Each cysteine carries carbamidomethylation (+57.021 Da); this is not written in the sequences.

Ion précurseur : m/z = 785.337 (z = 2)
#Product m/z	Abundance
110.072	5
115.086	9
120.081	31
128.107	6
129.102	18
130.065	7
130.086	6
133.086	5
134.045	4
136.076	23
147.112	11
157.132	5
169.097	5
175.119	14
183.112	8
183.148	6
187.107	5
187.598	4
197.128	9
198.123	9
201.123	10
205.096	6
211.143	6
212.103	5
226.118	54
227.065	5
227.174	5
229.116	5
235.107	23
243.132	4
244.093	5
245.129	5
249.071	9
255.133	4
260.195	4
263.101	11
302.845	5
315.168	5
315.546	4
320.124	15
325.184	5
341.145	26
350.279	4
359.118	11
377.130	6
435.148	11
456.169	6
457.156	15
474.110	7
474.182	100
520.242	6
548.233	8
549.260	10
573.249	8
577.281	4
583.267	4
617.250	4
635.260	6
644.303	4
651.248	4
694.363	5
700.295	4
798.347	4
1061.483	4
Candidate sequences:
1. DFGDLSFTNVPQDD	99%
Molecular formula: C68H96N16O27 | Calculated monoisotopic mass: 1568.6631 Da | Intensity explained: 65% | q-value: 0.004 | Species: Mus musculus | Neutral mass: 1568.659 Da | Peptide ends: one end was not made by the enzyme | Residues whose order the peaks leave open: D1-F2, F7-N9
What each peak is:
- 120.081: imm F
- 134.045: y1
- 183.112: int. LS-H2O
- 197.128: int. VP
- 198.123: int. PQ-CO
- 201.123: int. LS
- 205.096: int. FG
- 226.118: int. PQ
- 229.116: int. DL
- 235.107: a2
- 244.093: int. QD
- 249.071: y2
- 263.101: b2
- 315.168: int. TNV
- 320.124: b3
- 325.184: int. VPQ
- 341.145: int. PQD
- 359.118: y3-H2O
- 377.130: y3
- 435.148: b4
- 456.169: y4-H2O
- 457.156: y4-NH3
- 474.182: y4
- 520.242: a5
- 548.233: b5
- 573.249: y5
- 617.250: b6-H2O
- 635.260: b6

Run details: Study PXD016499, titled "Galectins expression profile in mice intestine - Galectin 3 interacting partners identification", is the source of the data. Sample species: Mus musculus. Conditions of this sample: strain: C57BL/6; material: jejunum enterocytes. Protease for the digest: trypsin. Fragmentation | HCD.